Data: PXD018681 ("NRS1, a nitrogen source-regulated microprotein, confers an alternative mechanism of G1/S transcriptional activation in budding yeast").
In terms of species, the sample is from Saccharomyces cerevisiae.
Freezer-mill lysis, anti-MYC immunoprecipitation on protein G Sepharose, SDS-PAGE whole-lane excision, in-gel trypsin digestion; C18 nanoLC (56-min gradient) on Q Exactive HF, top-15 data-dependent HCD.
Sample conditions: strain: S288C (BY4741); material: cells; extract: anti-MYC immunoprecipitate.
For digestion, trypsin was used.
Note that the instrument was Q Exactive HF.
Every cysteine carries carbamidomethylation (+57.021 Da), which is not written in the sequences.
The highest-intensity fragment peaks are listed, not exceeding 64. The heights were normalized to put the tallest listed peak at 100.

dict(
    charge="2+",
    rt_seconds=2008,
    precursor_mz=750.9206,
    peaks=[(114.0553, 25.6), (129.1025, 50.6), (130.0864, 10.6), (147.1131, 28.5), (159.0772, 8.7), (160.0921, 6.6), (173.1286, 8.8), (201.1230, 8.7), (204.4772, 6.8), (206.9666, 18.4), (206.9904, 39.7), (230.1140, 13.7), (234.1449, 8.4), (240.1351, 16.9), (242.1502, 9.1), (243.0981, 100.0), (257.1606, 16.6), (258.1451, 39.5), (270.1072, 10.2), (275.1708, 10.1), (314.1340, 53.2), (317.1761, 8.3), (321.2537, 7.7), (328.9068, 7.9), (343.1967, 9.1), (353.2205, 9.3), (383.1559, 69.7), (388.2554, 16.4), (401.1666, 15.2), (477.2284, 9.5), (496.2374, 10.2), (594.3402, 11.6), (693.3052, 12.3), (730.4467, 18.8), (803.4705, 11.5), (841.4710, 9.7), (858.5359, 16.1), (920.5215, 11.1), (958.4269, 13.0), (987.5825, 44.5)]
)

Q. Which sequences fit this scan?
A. {"(+42.01)-AEASIEKTQILQK": 0.99}

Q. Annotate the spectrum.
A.
mz,ion
114.0553,b1
129.1025,y1-H2O
130.0864,y1-NH3
147.1131,y1
159.0772,int(AS)
173.1286,int(SI-CO)
201.1230,int(SI)
230.1140,int(TQ)
242.1502,int(QI)
243.0981,b2
257.1606,y2-H2O
258.1451,y2-NH3
275.1708,y2
314.1340,b3
343.1967,int(TQI)
383.1559,b4-H2O
388.2554,y3
401.1666,b4
496.2374,b5-H2O
730.4467,y6
858.5359,y7
987.5825,y8

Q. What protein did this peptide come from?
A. Glutamine synthetase (GLN1, P32288), residues 2 to 14.

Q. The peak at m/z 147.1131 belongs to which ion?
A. m/z 147.1131 is labelled y1, which refers to the last residue (K), charge 1+.

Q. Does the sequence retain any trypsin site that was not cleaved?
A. 1, located after K7.

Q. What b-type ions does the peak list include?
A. b1, b2, b3 and b4.